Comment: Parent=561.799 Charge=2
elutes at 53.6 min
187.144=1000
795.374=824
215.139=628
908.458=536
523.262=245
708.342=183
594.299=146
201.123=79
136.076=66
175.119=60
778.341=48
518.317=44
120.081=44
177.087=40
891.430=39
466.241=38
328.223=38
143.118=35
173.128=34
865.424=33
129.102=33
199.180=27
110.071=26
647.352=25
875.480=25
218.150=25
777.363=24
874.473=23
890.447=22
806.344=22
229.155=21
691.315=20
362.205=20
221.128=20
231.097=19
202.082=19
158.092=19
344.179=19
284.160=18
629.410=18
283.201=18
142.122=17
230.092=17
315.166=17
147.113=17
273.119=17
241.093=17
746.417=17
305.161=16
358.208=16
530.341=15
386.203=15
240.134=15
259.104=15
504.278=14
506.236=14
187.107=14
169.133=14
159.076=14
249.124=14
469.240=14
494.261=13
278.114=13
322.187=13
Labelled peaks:
175.12  y1 +R
322.19  y2 +F
466.24  y4 +GS
523.26  y5 +G
594.30  y6 +A
708.34  y7 +N
795.37  y8 +S
908.46  y9 +I
215.14  b2 +TL
328.22  b3 +I
158.09  y1-NH3
305.16  y2-NH3
506.24  y5-NH3
691.32  y7-NH3
777.36  y8-H2O
778.34  y8-NH3
890.45  y9-H2O
891.43  y9-NH3
187.14  a2
173.13  int(IS-CO)
201.12  int(IS)
202.08  int(SN)
273.12  int(SNA)
315.17  int(ISN)
386.20  int(ISNA)
120.08  imm. F
Best hit: TLISNAGGSFR, 0.99
Share of listed intensity explained: 83%
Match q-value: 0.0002
Measured neutral mass: 1121.583 Da
Order not fixed by the main ion series: T1-L2, G8-S9

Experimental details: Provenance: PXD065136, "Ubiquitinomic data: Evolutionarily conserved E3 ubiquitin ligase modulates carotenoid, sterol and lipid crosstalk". Species: Phaffia rhodozyma. The study asks how the E3 ubiquitin ligase PTR1 regulates carotenoid, sterol and lipid metabolism in the astaxanthin-producing yeast Xanthophyllomyces dendrorhous. Ubiquitinated peptides from wild-type strain CBS 6938 cells were compared with those from a PTR1-disrupted mutant. Recorded for this sample: strain: CBS 6938; genotype: wild type; material: cells; time: 12 h culture; extract: K-ε-GG ubiquitin remnant peptide enrichment. Peptides were generated by digestion with trypsin. Spectra from Q Exactive HF-X, fragmentation method HCD.